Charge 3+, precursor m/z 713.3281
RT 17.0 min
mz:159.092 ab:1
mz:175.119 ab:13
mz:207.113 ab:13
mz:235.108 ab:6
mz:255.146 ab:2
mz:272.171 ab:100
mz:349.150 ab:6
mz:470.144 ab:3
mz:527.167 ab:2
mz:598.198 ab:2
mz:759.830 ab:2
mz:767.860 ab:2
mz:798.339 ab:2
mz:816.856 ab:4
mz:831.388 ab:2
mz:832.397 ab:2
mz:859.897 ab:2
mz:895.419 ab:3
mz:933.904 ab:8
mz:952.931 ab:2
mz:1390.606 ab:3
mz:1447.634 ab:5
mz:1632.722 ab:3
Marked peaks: y(1) (175.119), y(2) (272.171), y(2)-NH3 (255.146)
Putative peptide: DATVAM(ox)SPEAFAGQQAM(ox)GAPR
Probability correct: 0.60
Neutral mass: 2136.962 Da

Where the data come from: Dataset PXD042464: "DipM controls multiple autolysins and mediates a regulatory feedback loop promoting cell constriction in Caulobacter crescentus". Material from Caulobacter vibrioides was analysed. The sample: strain: NA1000 derivative; material: cells; extract: anti-FLAG co-immunoprecipitation after formaldehyde crosslinking. Cleavage enzyme: trypsin. MS instrument: Q Exactive Plus | fragmentation: HCD.